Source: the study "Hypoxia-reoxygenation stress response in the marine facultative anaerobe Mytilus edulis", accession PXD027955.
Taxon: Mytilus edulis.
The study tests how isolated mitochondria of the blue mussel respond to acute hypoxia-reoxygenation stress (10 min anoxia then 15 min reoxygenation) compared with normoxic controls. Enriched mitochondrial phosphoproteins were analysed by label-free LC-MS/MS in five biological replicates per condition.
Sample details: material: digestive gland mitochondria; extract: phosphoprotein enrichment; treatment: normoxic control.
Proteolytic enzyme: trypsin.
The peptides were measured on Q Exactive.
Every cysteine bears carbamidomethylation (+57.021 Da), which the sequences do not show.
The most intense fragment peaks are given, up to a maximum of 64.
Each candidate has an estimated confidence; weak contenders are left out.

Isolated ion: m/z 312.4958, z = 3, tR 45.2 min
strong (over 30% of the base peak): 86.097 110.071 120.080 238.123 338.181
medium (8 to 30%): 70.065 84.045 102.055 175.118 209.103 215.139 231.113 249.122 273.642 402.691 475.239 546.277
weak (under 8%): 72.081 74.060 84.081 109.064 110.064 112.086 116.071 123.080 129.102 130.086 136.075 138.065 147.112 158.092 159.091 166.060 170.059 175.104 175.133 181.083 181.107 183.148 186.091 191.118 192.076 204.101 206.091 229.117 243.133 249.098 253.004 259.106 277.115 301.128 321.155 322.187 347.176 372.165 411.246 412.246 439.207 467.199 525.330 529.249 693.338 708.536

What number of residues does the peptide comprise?
Peptide length = 7 residues.

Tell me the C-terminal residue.
It is arginine (R).

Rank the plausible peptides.
1) LEFAHYR - 0.99

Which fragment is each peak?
[(86.097, "imm. L/I"), (120.080, "imm. F"), (238.123, "y3++"), (110.071, "imm. H"), (338.181, "y2"), (175.118, "y1"), (546.277, "y4"), (475.239, "y3"), (249.122, "int EF-CO"), (273.642, "y4++"), (402.691, "y6-H2O++"), (102.055, "imm. E"), (209.103, "int AH"), (215.139, "a2"), (84.045, "imm. E-H2O"), (347.176, "y5++"), (321.155, "y2-NH3"), (136.075, "imm. Y"), (301.128, "int HY"), (112.086, "imm. R-NH3"), (181.107, "int AH-CO"), (259.106, "int EF-H2O"), (693.338, "y5"), (158.092, "y1-NH3"), (372.165, "int AHY"), (529.249, "y4-NH3"), (243.133, "b2"), (277.115, "int EF")]

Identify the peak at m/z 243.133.
The signal at m/z 243.133 corresponds to b2, namely the first 2 residues (LE), charge 1+.